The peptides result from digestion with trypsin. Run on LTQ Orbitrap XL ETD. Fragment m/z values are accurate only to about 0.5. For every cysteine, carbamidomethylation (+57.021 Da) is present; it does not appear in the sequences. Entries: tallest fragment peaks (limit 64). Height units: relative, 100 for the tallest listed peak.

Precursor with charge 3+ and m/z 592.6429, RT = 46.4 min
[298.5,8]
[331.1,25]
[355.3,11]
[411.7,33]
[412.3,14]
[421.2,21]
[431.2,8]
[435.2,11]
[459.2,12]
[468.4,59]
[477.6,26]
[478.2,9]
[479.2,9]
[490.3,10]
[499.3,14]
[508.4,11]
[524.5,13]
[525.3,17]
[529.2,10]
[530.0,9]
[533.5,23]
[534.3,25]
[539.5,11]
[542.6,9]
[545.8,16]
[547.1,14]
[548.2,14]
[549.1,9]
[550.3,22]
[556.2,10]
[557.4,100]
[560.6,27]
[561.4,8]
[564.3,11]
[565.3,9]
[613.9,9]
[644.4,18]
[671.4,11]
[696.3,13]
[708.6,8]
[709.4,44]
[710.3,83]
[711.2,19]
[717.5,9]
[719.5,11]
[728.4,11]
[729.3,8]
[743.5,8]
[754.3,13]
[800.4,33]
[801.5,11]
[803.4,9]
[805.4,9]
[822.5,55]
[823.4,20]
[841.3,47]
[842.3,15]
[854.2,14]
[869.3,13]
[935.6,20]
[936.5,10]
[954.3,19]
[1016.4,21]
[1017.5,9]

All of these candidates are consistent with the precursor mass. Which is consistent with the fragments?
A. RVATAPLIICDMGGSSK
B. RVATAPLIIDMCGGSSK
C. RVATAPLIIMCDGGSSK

Option C: RVATAPLIIMCDGGSSK. Match counts for b and y ions: 17 for A, 17 for B and 20 for C.

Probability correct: 99%
Ions assigned: 710.3 is y7; 468.4 is b9 2+; 822.5 is b8; 841.3 is y8; 709.4 is b7; 411.7 is b8 2+; 477.6 is y9 2+; 534.3 is y10 2+ or b10 2+; 550.3 is y6; 421.2 is y8 2+; 935.6 is b9; 823.4 is b8 isotope; 711.2 is y7 isotope; 842.3 is y8 isotope; 499.3 is b5; 435.2 is y5; 728.4 is b14 2+; 671.4 is b12 2+; 355.3 is b7 2+; 936.5 is b9 isotope; 613.9 is b11 2+